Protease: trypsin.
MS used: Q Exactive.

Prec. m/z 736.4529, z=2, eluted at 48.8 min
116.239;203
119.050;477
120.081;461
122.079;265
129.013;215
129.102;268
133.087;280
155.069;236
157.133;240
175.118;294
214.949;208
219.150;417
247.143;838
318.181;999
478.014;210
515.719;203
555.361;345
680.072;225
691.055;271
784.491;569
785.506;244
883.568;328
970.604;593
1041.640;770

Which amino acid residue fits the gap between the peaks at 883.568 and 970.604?
A residue mass of 87.032, that of serine (S), matches the observed gap of 87.036.

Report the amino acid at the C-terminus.
Arginine [R].

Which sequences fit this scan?
VFALASVTKPLVAR, probability 0.99

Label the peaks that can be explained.
F immonium: 120.081
y1: 175.118
a2: 219.150
b2: 247.143
b3: 318.181
y5: 555.361
y8: 883.568
y9: 970.604
y10: 1041.640

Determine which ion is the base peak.
m/z 318.181 = b3; the first 3 residues (VFA), charge 1+.

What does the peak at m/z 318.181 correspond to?
What appears at m/z 318.181 is b3, namely the first 3 residues (VFA), charge 1+.

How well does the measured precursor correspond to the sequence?
With a calculated m/z of 736.4534, the error comes to -0.7 ppm.

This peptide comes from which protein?
Beta-lactamase-related domain-containing protein (DKC2_2385, A0AAQ2Z3Y2), residues 35 to 48; it is shared, with other genes numbering 1.